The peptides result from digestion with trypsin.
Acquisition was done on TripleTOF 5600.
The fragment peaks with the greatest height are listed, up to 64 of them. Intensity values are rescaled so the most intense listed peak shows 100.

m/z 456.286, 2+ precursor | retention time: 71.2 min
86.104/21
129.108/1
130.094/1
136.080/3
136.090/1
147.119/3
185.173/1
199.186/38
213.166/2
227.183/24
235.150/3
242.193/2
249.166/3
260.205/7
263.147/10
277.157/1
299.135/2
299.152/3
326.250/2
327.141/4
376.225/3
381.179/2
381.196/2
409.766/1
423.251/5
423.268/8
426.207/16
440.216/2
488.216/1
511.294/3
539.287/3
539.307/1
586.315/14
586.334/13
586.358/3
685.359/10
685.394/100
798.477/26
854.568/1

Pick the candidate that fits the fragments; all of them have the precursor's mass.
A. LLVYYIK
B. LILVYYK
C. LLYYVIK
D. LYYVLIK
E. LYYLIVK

A
Compare the matched b and y ions: 7 for A, 3 for B, 4 for C, 5 for D and 3 for E.

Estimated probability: 99%
Fragment annotation:
mz,ion
129.108,y1-H2O
136.080,immonium Y
147.119,y1
199.186,a2
213.166,internal LV
227.183,b2
235.150,internal VY-CO
242.193,y2-H2O
249.166,internal YI-CO
260.205,y2
263.147,internal VY
277.157,internal YI
326.250,b3
327.141,internal YY
376.225,internal LVY
423.268,y3
426.207,internal VYY
586.315,y4
685.394,y5
798.477,y6